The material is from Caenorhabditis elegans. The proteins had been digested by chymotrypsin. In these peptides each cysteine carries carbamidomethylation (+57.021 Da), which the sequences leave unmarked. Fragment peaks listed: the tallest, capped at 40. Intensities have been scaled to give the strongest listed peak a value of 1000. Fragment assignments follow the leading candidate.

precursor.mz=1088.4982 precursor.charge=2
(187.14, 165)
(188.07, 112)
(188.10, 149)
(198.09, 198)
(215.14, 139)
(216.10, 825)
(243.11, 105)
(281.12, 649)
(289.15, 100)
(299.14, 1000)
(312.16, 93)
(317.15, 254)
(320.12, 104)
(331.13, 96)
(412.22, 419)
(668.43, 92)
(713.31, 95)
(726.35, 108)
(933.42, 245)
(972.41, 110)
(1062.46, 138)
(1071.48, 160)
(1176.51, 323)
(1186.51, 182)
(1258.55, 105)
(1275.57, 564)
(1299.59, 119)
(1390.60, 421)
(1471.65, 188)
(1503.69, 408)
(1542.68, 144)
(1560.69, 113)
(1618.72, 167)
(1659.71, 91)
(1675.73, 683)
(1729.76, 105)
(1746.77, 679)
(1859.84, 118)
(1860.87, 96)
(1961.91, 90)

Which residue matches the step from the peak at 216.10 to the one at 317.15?
The separation is 101.05, consistent with threonine (T) at residue mass 101.05.

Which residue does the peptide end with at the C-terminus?
Tryptophan [W].

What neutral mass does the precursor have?
2174.982 Da [(m/z − 1.00728) × 2].

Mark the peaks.
ion	m/z
y2 +DW	320.12
y8	933.42
y9 +E	1062.46
y10 +N	1176.51
y11 +V	1275.57
y12 +D	1390.60
y13 +I	1503.69
y14 +D	1618.72
y15 +G	1675.73
y16 +A	1746.77
y17 +I	1859.84
b2 +NT	216.10
b3 +T	317.15
y11-NH3	1258.55
b2-H2O	198.09
b3-H2O	299.14
b4-H2O	412.22
a2	188.10
a3	289.15
internal-TI-CO	187.14
internal-TI	215.14
internal-NQ	243.11
internal-ASGD	331.13

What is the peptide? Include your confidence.
NTTIAGDIDVNERNQASGDW
Match confidence: 99%